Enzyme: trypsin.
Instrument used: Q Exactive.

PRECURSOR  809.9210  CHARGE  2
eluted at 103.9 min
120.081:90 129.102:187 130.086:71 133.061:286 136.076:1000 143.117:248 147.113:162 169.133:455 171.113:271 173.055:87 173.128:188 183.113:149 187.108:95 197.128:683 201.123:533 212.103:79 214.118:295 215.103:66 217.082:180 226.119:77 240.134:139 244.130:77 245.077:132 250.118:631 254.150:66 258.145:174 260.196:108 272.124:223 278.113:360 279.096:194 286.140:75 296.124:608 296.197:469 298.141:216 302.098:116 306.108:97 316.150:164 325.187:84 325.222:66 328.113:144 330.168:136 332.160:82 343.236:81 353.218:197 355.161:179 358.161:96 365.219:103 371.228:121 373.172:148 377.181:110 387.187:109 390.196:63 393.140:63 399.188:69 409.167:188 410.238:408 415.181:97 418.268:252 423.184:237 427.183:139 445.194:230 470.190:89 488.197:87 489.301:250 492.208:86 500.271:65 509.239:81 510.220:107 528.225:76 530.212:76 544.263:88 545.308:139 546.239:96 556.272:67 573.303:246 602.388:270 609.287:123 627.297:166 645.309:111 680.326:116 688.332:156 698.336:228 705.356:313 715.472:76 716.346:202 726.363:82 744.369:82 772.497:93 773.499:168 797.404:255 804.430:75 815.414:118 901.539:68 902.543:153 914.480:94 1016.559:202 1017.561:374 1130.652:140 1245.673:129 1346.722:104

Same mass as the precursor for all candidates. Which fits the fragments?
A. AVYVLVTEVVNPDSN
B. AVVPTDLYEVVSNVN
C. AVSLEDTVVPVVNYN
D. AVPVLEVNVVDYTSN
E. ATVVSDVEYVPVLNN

C.

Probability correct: 0.99
Peak annotations:
* 133.061 = y1+
* 136.076 = immonium Y
* 143.117 = a2+
* 171.113 = b2+
* 240.134 = b3-H2O+
* 258.145 = b3+
* 278.113 = y2-H2O+
* 279.096 = y2-NH3+
* 296.124 = y2+
* 296.197 = VVP internal
* 298.141 = DTV-H2O internal
* 316.150 = DTV internal
* 330.168 = SLE internal
* 343.236 = a4+
* 353.218 = b4-H2O+
* 358.161 = LED internal
* 371.228 = b4+
* 377.181 = VNY internal
* 393.140 = y3-NH3+
* 410.238 = PVVN internal
* 445.194 = SLED internal
* 492.208 = y4-NH3+
* 500.271 = b5+
* 509.239 = y4+
* 573.303 = PVVNY internal
* 688.332 = y6-NH3+
* 698.336 = b7-H2O+
* 705.356 = y6+
* 716.346 = b7+
* 797.404 = b8-H2O+
* 804.430 = y7+
* 815.414 = b8+
* 914.480 = b9+